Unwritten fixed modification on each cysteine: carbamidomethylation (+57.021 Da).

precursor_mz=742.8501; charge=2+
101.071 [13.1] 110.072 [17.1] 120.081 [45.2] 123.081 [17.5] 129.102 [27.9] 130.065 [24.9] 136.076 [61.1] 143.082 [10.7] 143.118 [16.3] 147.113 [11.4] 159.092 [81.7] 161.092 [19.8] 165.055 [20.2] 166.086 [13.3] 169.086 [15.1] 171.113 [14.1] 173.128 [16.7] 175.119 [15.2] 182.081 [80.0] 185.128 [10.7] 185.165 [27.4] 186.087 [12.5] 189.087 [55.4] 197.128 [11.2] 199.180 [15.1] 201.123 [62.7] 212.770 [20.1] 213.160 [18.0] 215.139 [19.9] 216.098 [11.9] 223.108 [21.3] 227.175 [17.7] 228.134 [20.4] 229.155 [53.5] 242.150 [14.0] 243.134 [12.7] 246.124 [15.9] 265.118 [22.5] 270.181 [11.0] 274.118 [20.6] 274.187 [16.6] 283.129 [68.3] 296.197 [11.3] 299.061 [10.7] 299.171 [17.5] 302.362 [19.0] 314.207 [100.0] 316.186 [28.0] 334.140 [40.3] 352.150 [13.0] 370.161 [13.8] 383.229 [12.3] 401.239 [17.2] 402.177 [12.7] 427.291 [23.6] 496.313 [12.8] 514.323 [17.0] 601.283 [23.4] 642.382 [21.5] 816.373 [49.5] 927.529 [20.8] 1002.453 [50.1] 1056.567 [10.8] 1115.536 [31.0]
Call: KDDELSQWLSTY
Estimated confidence: 0.99
Lower-ranked matches: none
Formula: C66H97N15O24
Precursor error: +1.7 ppm
Matched intensity: 32%
Bond coverage: 6 of 11
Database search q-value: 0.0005
Protein match: Type 4 apparatus protein DotZ (dotZ, Q5ZV91)
Species: Legionella pneumophila
Cleavage: one end was not made by the enzyme
Order not shown by the fragments: K1-L5, S6-Q7
Annotated peaks:
  159.092 immonium W
  182.081 y1
  283.129 y2
  136.076 immonium Y
  1002.453 b8
  816.373 b7
  1115.536 b9
  601.283 b5
  265.118 y2-18
  370.161 y3
  101.071 immonium Q
  352.150 y3-18
  402.177 SQW internal

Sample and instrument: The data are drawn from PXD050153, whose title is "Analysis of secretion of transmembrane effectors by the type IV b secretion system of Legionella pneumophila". Derived from Legionella pneumophila. Proteins were proteolysed with trypsin. For these measurements the instrument was Q Exactive and fragmentation was done by HCD.